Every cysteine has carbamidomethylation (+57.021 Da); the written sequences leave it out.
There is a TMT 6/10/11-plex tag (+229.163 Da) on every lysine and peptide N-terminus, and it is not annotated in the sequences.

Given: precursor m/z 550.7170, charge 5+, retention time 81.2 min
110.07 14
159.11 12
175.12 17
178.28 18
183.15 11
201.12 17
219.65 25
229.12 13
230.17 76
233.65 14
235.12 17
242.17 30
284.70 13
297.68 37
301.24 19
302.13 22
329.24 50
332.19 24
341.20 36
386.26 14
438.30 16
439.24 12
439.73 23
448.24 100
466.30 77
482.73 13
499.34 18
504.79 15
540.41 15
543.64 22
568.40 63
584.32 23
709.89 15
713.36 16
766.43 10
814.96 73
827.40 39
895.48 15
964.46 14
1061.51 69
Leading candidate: VHQSVDLLPLKPHNEYVFR (confident, 99%)
Molecular formula: C122[13C]8H203N31[15N]2O32
Monoisotopic mass: 2748.5481 Da
Mass error: +0.2 ppm
Intensity explained: 86%
Bonds covered: 15 of 18
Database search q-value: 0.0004
Measured neutral mass: 2748.549 Da
Specificity: one end was not made by the enzyme
Order not shown by the fragments: V5-D6, Y16-F18
Fragment annotation: 110.07 = imm. H | 175.12 = y1 | 201.12 = int(DL-28) | 229.12 = int(DL) | 230.17 = cleaved tag | 233.65 = b2(2+) | 235.12 = int(PH) | 297.68 = b3(2+) | 301.24 = a1 | 302.13 = int(SVD) | 329.24 = b1 | 332.19 = b4-18(2+) | 341.20 = b4(2+) | 438.30 = a2 | 439.24 = b6-18(2+) | 439.73 = b6-17(2+) | 448.24 = b6(2+) | 466.30 = b2 | 482.73 = y7(2+) | 504.79 = b7(2+) | 543.64 = y11(3+) | 568.40 = int(PLK) | 584.32 = y4 | 709.89 = y9(2+) | 713.36 = y5 | 766.43 = y10(2+) | 814.96 = y11(2+) | 827.40 = y6 | 895.48 = b6 | 964.46 = y7 | 1061.51 = y8

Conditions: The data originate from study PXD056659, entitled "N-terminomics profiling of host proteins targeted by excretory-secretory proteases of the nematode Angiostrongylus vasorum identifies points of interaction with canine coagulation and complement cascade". Species listed for the study: Canis lupus familiaris and Angiostrongylus vasorum. Recorded for this sample: material: serum; health: healthy; tmt channels: Angiostrongylus vasorum ESP-treated and PBS control, 5 dogs each; extract: post-polymer N-terminal peptides (TAILS). The digesting enzyme was trypsin. The instrument was Orbitrap Fusion Lumos, and the fragmentation method was HCD.